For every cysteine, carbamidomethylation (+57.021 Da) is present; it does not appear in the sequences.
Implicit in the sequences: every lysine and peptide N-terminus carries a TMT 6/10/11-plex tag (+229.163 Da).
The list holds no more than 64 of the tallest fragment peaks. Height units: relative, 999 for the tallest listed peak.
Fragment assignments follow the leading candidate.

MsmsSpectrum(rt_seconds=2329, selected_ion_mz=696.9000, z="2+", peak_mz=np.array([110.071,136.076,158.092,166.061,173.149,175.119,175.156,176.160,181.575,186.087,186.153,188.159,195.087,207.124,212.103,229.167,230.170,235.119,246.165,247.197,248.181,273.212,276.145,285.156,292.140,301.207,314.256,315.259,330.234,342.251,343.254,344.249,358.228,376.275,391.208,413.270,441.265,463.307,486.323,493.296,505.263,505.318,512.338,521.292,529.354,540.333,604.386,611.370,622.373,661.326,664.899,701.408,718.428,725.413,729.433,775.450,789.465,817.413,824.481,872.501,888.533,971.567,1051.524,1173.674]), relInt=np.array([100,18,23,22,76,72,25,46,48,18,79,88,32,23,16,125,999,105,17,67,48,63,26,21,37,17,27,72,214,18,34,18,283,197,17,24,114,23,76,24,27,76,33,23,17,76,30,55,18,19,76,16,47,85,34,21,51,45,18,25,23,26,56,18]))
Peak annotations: y1 +K = 376.275; y2 +E = 505.318; y3 +V = 604.386; y4 +N = 718.428; y5 +A = 789.465; y6 +V = 888.533; b1 +Q = 358.228; b2 +M[Oxidation] = 505.263; y4-NH3 = 701.408; y7-CH4SO = 971.567; b2-CH4SO = 441.265; b3-CH4SO = 540.333; b4-CH4SO = 611.370; b5-CH4SO = 725.413; b6-CH4SO = 824.481; a1 = 330.234; precursor-CH4SO++ = 664.899; int VAN = 285.156; tag ion = 230.170
Leading candidate: QM[Oxidation]VANVEK (0.99)
Molecular formula: C54[13C]8H107N13[15N]2O18S
Calculated mass: 1391.7848 Da
Mass error: +0.4 ppm
Matched intensity: 57%
Backbone bonds with an ion: 7 of 7

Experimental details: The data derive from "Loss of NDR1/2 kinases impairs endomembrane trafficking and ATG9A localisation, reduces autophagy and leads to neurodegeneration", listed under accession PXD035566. The sample material stems from Mus musculus. Sample details: strain: C57BL/6J background; material: hippocampus; time: postnatal day 20; extract: total proteome (phospho-enrichment flow-through), high-pH reversed-phase fraction; tmt mix: 5 control and 5 Ndr1/2 double knockout hippocampi; fraction: high-pH fraction 4. Enzyme used for proteolysis: trypsin. Spectra were recorded on Orbitrap Eclipse using HCD fragmentation.